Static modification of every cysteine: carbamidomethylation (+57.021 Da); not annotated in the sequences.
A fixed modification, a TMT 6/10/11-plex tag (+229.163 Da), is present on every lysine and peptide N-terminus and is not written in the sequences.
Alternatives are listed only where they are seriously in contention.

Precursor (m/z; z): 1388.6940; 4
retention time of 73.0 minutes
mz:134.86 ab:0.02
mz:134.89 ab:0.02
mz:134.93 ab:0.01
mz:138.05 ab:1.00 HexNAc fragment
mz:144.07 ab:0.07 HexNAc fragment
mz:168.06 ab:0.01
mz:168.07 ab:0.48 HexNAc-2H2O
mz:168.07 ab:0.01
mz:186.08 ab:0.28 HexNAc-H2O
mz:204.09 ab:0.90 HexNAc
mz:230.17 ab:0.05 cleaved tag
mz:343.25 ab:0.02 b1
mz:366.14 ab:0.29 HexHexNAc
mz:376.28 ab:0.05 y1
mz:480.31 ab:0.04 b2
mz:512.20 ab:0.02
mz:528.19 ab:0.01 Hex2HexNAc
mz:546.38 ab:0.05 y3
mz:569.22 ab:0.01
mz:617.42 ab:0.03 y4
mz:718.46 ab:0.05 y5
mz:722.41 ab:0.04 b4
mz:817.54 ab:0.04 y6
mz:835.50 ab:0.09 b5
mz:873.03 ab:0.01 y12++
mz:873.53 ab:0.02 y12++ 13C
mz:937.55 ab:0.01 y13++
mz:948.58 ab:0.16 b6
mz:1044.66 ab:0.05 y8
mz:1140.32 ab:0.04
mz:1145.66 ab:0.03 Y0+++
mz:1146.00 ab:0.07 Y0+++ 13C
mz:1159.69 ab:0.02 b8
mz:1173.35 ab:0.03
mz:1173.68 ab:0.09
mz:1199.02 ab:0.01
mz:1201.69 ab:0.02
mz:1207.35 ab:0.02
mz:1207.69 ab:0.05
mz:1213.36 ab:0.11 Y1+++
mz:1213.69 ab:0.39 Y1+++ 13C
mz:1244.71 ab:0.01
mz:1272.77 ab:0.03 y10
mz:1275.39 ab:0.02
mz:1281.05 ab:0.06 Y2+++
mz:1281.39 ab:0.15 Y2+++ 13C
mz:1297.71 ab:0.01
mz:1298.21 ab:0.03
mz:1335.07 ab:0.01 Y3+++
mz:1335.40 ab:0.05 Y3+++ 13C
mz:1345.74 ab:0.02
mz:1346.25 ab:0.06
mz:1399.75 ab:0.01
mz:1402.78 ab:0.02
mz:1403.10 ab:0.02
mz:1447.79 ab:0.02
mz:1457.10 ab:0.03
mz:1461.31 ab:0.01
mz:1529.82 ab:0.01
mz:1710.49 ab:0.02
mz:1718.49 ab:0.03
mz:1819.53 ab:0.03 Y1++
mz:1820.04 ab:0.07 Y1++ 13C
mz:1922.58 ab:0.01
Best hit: LHNQLLPNTTTVEKDIDQVVTAGLK plus an N-glycan near 2117 Da; its composition is open - highly likely, 90%
Measured neutral mass: 5550.747 Da

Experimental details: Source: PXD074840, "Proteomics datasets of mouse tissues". Sample source (organism): Mus musculus. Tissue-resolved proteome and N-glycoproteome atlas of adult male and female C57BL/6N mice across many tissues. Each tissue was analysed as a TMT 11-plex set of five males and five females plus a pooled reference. Recorded for this sample: strain: C57BL/6N; sex: male and female mixed in TMT set. Digestion enzyme: trypsin. Acquired on Orbitrap Exploris 240 with HCD.